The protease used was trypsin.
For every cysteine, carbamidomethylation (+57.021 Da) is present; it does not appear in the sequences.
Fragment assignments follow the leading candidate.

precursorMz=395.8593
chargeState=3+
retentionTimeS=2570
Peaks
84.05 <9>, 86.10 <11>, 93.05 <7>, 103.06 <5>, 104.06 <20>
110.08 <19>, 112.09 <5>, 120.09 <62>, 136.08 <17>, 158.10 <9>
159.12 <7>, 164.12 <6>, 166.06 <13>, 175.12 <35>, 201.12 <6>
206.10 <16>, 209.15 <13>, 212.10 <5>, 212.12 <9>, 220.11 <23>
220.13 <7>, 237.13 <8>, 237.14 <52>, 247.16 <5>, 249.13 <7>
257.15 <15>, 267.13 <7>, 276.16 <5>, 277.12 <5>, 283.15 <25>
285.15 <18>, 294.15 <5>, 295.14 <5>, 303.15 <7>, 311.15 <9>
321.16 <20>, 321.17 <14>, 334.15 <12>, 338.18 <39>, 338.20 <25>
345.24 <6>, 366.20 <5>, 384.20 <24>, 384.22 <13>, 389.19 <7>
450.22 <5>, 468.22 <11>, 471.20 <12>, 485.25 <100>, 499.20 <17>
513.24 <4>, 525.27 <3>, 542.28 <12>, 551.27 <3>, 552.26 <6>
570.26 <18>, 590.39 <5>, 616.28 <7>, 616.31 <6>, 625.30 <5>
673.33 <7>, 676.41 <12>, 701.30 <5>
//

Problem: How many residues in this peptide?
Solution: It has 9 residues.

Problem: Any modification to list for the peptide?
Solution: No, none to report.

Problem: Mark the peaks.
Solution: 158.10: y1-NH3, 175.12: y1, 237.14: b2, 321.16: y2-NH3, 338.18: y2, 366.20: b3-H2O, 384.20: b3, 468.22: y3-NH3, 471.20: internal HFEG, 485.25: y3, 499.20: internal GMFY, 513.24: b4, 542.28: a5, 552.26: b5-H2O, 570.26: b5, 616.28: y4, 673.33: y5, 701.30: b6

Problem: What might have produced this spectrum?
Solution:
#1 VHFEGMFYR, very high

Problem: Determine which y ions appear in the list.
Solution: y1, y2, y3, y4 and y5.